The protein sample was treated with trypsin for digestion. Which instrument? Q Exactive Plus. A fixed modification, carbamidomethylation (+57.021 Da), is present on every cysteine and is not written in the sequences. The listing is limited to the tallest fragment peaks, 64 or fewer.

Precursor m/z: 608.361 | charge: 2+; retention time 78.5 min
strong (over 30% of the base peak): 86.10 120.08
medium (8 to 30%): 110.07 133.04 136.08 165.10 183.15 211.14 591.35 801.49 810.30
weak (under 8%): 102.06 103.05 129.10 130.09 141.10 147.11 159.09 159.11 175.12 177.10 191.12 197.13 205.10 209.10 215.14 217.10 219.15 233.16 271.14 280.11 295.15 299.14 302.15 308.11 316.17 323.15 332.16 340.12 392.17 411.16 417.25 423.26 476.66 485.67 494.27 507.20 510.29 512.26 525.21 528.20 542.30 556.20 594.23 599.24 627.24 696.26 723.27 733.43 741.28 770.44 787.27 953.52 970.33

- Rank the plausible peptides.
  {"GFPLPLPAYIK": "very strong, 99%"}

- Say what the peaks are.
  m/z 86.10: imm(L/I)
m/z 120.08: imm(F)
m/z 129.10: y1-H2O
m/z 130.09: y1-NH3
m/z 136.08: imm(Y)
m/z 147.11: y1
m/z 177.10: a2
m/z 205.10: b2
m/z 302.15: b3
m/z 332.16: internal PAY
m/z 423.26: y3
m/z 542.30: internal PLPAY
m/z 591.35: y5
m/z 801.49: y7